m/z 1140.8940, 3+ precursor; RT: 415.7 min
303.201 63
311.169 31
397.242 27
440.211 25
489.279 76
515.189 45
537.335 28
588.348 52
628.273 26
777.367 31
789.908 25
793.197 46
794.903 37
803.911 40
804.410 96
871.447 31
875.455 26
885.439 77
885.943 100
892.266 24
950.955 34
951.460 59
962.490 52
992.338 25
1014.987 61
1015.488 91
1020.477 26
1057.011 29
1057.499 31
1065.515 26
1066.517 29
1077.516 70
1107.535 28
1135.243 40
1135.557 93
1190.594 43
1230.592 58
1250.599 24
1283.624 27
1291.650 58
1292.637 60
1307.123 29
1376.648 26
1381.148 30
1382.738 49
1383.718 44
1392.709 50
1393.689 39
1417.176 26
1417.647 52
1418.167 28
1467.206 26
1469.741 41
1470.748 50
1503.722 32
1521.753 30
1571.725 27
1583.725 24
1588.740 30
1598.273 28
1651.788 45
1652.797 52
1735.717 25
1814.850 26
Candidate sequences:
  NLTEVLADREQISHYMQTTLDSATDVWGVK | almost certain
Modified residues: none
Chemical formula: C148H234N40O51S
Bond coverage: 15 of 29
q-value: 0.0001
Source protein: Band 7 domain-containing protein (TRIADDRAFT_63487, B3RKW0)
Position in protein: 163-192
Precursor neutral mass: 3419.660 Da
Stretches of unproven order: N1-I12, T24-D25, G28-K30
Ion assignments:
- y3+, 303.20
- b3-H2O+, 311.17
- b4-H2O+, 440.21
- y4+, 489.28
- y5+, 588.35
- b14-H2O++, 794.90
- b14++, 803.91
- y7+, 804.41
- y8+, 875.46
- b15++, 885.44
- b15++ iso1, 885.94
- b16++, 950.96
- b16++ iso1, 951.46
- y9+, 962.49
- b17++, 1014.99
- b17++ iso1, 1015.49
- b18-NH3++, 1057.01
- b18++, 1065.52
- y10+, 1077.52
- b19-NH3++, 1107.54
- y11+, 1190.59
- y12+, 1291.65
- b12+, 1382.74
- y13+, 1392.71
- b25++, 1417.18
- b13+, 1469.74
- b13+ iso1, 1470.75
- y14-NH3+, 1503.72
- y28-NH3++, 1588.74
- y15+, 1651.79
- y15+ iso1, 1652.80
- y16+, 1814.85

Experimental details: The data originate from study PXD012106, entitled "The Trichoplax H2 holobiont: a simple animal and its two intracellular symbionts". Derived from Trichoplax sp. H2. Recorded for this sample: material: whole animals. Proteolysis: trypsin. Fragmentation: HCD; instrument: Q Exactive.